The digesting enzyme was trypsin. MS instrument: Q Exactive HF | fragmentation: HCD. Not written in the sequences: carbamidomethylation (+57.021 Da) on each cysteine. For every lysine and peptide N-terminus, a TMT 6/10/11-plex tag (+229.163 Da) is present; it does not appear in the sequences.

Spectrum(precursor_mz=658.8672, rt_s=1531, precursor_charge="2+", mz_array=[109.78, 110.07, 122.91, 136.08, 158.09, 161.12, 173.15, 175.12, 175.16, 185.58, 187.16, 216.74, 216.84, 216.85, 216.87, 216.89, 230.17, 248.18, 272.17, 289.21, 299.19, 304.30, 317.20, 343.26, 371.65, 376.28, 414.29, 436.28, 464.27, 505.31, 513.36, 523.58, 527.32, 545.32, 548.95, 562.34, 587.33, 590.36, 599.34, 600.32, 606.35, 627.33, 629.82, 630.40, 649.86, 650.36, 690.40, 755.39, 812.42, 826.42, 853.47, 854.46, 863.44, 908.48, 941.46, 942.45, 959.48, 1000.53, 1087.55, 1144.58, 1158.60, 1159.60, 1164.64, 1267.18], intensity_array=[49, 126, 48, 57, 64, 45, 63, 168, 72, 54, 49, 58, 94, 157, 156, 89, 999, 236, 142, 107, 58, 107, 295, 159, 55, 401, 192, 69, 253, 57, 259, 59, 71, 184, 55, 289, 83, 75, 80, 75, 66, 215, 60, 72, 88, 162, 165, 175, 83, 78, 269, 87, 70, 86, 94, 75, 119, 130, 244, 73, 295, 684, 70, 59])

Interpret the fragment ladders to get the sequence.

With a charge of 2+, the precursor at m/z 658.8672 amounts to 1315.720 Da as a neutral molecule.

y series (read from the C-terminus; start 19.018, water plus a proton):
y1 376.28: +357.26 = K(+229.16)
y2 505.31: +129.03 = E
y3 562.34: +57.03 = G
y4 690.40: +128.06 = Q
y5 853.47: +163.07 = Y
y6 1000.53: +147.06 = F
Subtract the last y ion from the whole peptide (MH+): 316.20 = S with the terminal +229.16

b series, reading in from the N-terminus, initial value a proton (1.007):
b1 317.20: +316.19 = S with the terminal +229.16
b2 464.27: +147.07 = F
b3 627.33: +163.06 = Y
b4 755.39: +128.06 = Q
b5 812.42: +57.03 = G
b6 941.46: +129.04 = E
MH+ less water exceeds the last b ion by 357.26, corresponding to K(+229.16)

The sequence assigned to this spectrum is SFYQGEK, and its computed mass is 1315.718 Da.

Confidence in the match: confident
Fragment ions: tag ion at 230.17, y1+ at 376.28, b1+ at 317.20, y3+ at 562.34, y5+ at 853.47, b2+ at 464.27, b3+ at 627.33, y3-NH3+ at 545.32, b4+ at 755.39, y4+ at 690.40, prec-NH3++ at 650.36, y6+ at 1000.53, a1+ at 289.21, b6+ at 941.46, prec-H2O++ at 649.86, b5+ at 812.42, a3+ at 599.34, a2+ at 436.28, y2+ at 505.31, imm(Y) at 136.08